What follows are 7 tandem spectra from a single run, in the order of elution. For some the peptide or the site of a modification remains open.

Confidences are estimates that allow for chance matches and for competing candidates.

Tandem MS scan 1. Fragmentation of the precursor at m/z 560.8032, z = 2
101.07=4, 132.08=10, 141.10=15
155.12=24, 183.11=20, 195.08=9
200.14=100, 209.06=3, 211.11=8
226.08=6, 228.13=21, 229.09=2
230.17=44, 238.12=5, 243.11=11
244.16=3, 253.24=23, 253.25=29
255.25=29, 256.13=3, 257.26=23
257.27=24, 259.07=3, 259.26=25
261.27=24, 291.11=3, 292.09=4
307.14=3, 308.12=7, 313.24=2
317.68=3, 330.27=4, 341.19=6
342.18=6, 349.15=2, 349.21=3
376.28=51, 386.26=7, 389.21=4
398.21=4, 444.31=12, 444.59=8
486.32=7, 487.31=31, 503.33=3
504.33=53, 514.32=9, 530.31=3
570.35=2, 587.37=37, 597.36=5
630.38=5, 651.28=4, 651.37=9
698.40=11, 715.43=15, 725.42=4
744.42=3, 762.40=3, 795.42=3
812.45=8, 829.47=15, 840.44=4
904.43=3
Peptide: NINQM(+15.99)QK(+229.16), 99%
Peak assignments: imm(Q) (101.07); a2 (200.14); b2-NH3 (211.11); b2 (228.13); intact tag (230.17); b3 (342.18); y1 (376.28); y2-H2O (486.32); y2-NH3 (487.31); y2 (504.33); y3-CH4SO (587.37); y3 (651.37); y4-CH4SO (715.43); y4-NH3 (762.40); y5-CH4SO (829.47)

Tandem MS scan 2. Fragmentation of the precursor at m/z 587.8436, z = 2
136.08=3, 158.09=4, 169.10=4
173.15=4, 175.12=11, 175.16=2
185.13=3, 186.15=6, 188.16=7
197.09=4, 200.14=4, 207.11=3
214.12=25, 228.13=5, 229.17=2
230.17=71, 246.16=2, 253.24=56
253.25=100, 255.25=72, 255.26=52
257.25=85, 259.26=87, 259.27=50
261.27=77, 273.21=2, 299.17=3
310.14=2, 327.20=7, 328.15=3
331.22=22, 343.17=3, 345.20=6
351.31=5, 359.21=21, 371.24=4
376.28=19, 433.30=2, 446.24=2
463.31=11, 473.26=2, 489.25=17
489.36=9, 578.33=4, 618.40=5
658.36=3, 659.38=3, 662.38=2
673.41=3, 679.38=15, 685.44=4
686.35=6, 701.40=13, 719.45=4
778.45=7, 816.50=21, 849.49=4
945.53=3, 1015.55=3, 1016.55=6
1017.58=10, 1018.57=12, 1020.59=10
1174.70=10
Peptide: (+229.16)-GSDVIINAR at M+1, 50%
Peak assignments: y1-NH3 (158.09); y1 (175.12); intact tag (230.17); y2 (246.16); y3-NH3 (343.17); b3 (489.25); prec-H2O++ (578.33); a5 (673.41); y6 (685.44); b5 (701.40)

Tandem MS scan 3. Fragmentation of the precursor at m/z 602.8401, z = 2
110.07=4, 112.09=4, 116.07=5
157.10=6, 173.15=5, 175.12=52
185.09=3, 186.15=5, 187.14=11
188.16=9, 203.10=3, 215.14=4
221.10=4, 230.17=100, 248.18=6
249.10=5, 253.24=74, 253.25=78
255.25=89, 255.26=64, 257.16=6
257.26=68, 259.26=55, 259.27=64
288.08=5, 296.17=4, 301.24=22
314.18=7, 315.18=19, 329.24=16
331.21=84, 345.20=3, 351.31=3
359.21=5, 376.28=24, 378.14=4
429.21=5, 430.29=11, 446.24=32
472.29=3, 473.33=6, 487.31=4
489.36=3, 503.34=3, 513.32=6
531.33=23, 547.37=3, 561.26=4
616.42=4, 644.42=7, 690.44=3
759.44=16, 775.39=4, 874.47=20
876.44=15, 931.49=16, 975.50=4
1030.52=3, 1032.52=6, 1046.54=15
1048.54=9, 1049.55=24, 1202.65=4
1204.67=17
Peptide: (+229.16)-VTTLDN(+0.98)GVR, 99%
Peak assignments: imm(R-NH3) (112.09); y1 (175.12); intact tag (230.17); y2-NH3 (257.16); internal DN(+0.98)G (288.08); a1 (301.24); y3-NH3 (314.18); b1 (329.24); y3 (331.21); y4-NH3 (429.21); b2 (430.29); y4 (446.24); a3 (503.34); b3-H2O (513.32); b3 (531.33); y5 (561.26); a4 (616.42); b4 (644.42); b5 (759.44); y7 (775.39); b6 (874.47); y8 (876.44); b7 (931.49); prec (1204.67)

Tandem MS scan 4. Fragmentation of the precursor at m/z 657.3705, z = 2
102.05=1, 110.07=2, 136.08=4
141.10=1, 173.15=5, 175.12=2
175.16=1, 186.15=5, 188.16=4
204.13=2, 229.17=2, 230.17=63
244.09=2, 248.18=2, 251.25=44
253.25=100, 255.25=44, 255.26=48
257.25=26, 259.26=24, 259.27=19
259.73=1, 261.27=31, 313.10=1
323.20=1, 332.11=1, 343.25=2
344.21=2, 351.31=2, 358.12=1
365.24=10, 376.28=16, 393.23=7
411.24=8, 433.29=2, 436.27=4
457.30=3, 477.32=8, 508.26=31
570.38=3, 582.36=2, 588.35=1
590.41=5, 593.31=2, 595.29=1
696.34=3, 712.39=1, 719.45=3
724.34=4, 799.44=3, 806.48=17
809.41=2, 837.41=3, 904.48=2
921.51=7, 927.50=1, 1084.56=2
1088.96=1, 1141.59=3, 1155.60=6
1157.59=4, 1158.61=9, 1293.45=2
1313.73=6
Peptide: (+229.16)-YN(+0.98)SELTK(+229.16), 99%
Peak assignments: imm(E) (102.05); imm(Y) (136.08); intact tag (230.17); a1 (365.24); y1 (376.28); b1 (393.23); y2 (477.32); b2 (508.26); y3 (590.41); b3 (595.29); a4 (696.34); y4 (719.45); b4 (724.34); y5 (806.48); b5 (837.41); y6-NH3 (904.48); y6 (921.51); prec (1313.73)

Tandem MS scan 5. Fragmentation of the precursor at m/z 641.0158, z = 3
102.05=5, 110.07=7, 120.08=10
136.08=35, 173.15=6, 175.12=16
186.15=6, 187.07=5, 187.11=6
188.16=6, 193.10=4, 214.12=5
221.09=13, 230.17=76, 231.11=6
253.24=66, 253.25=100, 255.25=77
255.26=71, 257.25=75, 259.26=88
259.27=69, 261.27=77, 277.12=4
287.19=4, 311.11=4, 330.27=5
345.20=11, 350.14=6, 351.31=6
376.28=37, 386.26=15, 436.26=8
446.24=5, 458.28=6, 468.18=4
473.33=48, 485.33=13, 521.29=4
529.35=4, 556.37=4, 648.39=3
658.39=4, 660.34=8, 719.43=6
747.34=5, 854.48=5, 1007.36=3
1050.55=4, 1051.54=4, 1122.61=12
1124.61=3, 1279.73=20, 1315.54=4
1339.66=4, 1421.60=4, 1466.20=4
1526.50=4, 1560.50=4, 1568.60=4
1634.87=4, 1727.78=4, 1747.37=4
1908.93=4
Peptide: (+229.16)-GVVYTDAN(+0.98)GREILQR, 75%
Peak assignments: imm(E) (102.05); imm(Y) (136.08); y1 (175.12); intact tag (230.17); b1 (287.19); b2 (386.26); y7++ (436.26); b3 (485.33); y4 (529.35); b4 (648.39); y5 (658.39); y7-NH3 (854.48)

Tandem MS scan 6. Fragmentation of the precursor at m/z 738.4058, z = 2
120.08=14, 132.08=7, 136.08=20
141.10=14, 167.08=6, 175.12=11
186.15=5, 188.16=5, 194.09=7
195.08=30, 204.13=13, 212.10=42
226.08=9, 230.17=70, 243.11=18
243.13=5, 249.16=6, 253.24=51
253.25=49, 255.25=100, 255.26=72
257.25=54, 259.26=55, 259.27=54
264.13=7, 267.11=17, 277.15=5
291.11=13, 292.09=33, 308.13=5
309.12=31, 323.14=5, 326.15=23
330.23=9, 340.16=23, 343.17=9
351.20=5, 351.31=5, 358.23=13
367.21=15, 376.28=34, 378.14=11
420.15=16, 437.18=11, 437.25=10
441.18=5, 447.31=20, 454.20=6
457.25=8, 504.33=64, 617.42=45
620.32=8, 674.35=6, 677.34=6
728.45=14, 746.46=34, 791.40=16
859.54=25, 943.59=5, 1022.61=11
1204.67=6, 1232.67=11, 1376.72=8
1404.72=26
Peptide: NPNQYLELGAK(+229.16), 99%
Peak assignments: imm(Y) (136.08); b2-H2O (194.09); b2-NH3 (195.08); b2 (212.10); intact tag (230.17); b3-H2O (308.13); b3-NH3 (309.12); b3 (326.15); internal PNQ (340.16); y1 (376.28); b4-NH3 (437.18); y2 (447.31); b4 (454.20); y3 (504.33); y4 (617.42); y5-H2O (728.45); y5 (746.46); y6 (859.54); y7 (1022.61)

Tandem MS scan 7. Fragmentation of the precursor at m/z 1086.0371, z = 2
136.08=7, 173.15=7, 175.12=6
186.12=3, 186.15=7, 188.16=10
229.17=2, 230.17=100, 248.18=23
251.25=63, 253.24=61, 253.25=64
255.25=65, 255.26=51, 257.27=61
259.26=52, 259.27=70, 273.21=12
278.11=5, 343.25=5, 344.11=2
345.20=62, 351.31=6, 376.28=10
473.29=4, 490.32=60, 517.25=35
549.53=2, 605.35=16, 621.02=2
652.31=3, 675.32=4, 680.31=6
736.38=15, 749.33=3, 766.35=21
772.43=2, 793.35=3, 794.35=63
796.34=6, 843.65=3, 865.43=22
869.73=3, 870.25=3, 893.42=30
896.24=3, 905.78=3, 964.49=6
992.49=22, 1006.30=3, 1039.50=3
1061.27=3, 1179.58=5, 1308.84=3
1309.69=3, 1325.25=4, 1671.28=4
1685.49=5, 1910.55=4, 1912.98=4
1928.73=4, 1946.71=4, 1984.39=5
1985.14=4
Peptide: (+229.16)-N(+0.98)GDYNVVINTDMN(+0.98)NK(+229.16), 99%
Peak assignments: imm(Y) (136.08); intact tag (230.17); b1 (345.20); y1 (376.28); y2-NH3 (473.29); y2 (490.32); b3 (517.25); y3 (605.35); b4 (680.31); y4 (736.38); b5 (794.35); a6 (865.43); b6 (893.42); a7 (964.49); b7 (992.49); y8 (1179.58)

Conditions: The sample material stems from Mytilus galloprovincialis. Sample details: material: oocytes; multiplexed conditions: seawater control, DMSO 1.5 M, ethylene glycol 1.5 M, each cryoprotectant with flash freezing or monitored slow freezing; fraction: 3. The proteins underwent trypsin digestion. Note that the instrument was LTQ Orbitrap Elite.